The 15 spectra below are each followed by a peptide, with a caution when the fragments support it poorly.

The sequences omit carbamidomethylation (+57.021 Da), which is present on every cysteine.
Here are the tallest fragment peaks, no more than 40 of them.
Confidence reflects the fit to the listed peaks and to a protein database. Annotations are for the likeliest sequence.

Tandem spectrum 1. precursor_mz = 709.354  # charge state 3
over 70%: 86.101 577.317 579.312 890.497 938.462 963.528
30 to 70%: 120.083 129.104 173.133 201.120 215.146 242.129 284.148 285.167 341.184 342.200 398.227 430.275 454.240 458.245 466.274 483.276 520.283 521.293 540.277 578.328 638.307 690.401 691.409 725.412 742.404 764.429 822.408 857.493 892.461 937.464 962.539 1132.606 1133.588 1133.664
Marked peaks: none
Proposed peptide: none found

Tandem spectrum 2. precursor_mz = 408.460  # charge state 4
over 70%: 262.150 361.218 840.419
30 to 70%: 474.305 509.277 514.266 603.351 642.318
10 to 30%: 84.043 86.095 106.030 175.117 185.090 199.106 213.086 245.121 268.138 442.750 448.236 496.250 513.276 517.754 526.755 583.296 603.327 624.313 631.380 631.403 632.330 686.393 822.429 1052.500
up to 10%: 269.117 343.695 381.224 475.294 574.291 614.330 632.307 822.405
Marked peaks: none
Proposed peptide: unassigned

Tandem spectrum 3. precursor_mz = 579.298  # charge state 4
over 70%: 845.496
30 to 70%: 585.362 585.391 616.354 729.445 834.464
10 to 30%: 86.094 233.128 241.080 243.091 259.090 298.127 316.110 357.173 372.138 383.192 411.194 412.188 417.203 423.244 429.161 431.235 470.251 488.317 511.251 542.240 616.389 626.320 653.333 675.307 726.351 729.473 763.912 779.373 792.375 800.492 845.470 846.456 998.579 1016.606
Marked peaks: none
Proposed peptide: no reliable match

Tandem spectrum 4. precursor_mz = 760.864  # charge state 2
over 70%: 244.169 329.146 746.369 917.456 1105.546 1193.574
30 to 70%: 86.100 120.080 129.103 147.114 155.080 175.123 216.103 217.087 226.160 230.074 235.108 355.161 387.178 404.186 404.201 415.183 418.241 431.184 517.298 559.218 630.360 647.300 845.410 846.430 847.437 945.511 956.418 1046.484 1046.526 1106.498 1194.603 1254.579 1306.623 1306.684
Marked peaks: none
Proposed peptide: no peptide assigned

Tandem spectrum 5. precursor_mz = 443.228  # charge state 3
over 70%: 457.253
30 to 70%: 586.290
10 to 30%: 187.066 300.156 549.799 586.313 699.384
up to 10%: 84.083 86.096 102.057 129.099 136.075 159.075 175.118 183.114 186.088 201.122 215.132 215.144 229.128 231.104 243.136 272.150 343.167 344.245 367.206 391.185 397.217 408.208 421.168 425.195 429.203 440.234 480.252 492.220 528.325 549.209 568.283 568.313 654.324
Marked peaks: none
Proposed peptide: unidentified

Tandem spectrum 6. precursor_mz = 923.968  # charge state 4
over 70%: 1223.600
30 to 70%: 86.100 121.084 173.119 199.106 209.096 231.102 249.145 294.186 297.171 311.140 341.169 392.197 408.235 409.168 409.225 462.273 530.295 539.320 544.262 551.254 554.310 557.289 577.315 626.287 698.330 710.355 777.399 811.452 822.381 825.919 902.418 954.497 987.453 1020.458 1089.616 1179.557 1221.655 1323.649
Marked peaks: none
Proposed peptide: not identified

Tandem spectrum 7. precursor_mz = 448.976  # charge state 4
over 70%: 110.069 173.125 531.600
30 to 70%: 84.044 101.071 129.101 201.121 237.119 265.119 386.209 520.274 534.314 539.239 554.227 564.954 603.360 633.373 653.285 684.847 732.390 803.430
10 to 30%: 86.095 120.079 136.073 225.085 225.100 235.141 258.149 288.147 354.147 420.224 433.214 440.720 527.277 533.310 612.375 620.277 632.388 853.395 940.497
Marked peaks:
  732.390 y6
  803.430 y7
  940.497 y8
  520.274 y9²⁺
  684.847 y12²⁺
  531.600 y14³⁺
  201.121 b2
  853.395 b8
  129.101 y1-H2O
  258.149 y2-NH3
  386.209 y3-NH3
  173.125 a2
  84.044 Imm-E-H2O
  86.095 Imm-L/I
  101.071 Imm-Q
  110.069 Imm-H
Proposed peptide: TVSHEAEVHAESLQQK
ID confidence: strong, 90%
Close rivals: none in contention

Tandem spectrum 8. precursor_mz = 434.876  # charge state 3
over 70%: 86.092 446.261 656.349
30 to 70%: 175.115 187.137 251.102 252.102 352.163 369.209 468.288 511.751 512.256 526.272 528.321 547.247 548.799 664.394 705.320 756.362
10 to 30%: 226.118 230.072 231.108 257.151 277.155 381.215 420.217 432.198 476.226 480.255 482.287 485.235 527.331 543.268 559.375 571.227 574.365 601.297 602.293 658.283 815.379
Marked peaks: none
Proposed peptide: no peptide assigned

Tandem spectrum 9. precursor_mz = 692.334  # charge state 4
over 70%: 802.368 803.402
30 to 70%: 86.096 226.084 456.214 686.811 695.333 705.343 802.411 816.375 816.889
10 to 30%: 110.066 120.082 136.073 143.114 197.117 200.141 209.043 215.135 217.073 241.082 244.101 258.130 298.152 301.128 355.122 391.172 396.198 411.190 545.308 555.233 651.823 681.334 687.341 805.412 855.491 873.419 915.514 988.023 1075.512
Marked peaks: none
Proposed peptide: no peptide assigned

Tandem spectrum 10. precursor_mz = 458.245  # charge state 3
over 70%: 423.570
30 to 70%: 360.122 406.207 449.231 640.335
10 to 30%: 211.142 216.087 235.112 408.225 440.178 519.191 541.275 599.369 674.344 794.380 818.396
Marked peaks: none
Proposed peptide: unidentified

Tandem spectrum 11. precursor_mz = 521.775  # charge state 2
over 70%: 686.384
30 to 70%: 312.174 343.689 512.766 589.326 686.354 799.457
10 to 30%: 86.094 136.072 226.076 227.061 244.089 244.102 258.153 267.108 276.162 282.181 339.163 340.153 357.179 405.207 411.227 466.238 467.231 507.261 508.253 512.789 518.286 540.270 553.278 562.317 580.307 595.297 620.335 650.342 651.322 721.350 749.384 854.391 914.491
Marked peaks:
  276.162 y2
  405.207 y3
  518.286 y4
  589.326 y5
  686.384 y6
  343.689 y6²⁺
  799.457 y7
  914.491 y8
  244.089 b2
  357.179 b3
  339.163 b3-H2O
  340.153 b3-NH3
  507.261 b5-H2O
  508.253 b5-NH3
  620.335 b6-H2O
  749.384 b7-H2O
  512.766 p-H2O²⁺
  282.181 internal-LPA
  411.227 internal-PALE
  540.270 internal-PALEE
  86.094 Imm-L/I
Proposed peptide: QDLPALEEK
ID confidence: weak, 40%
Close rivals: none in contention

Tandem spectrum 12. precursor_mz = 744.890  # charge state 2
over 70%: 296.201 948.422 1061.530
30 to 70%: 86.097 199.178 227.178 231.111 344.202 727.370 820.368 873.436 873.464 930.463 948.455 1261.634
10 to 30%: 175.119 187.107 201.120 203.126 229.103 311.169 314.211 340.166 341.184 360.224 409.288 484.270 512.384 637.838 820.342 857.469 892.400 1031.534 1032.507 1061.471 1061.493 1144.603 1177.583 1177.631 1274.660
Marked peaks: none
Proposed peptide: unknown

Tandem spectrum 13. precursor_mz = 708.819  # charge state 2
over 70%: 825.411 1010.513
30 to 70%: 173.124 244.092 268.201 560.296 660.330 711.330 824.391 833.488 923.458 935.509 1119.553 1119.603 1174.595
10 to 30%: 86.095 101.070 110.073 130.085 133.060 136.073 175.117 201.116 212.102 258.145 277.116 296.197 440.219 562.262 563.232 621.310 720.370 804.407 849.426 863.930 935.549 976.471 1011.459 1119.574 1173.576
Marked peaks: none
Proposed peptide: none found

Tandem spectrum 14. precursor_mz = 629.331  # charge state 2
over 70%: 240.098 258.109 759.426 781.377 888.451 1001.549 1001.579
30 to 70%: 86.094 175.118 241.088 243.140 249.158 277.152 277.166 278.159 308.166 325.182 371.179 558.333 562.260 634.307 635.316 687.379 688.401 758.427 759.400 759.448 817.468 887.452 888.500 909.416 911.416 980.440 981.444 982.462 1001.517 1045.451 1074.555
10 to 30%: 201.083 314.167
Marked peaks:
  175.118 y1
  558.333 y5
  687.379 y6
  758.427 y7
  887.452 y8
  258.109 b2
  240.098 b2-H2O
  86.094 Imm-L/I
Proposed peptide: EQLEAEAQALR
ID confidence: strong, 90%
Close rivals: none in contention

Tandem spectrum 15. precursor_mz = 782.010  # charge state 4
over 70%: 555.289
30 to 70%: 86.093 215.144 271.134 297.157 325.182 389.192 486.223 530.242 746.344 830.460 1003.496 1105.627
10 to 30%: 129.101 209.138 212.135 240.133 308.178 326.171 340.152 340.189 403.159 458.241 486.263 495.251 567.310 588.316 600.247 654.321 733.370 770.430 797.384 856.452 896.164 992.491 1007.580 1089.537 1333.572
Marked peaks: none
Proposed peptide: unknown

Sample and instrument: Biological source: Homo sapiens. The protein sample was treated with trypsin for digestion. The instrument in this experiment was TripleTOF 5600.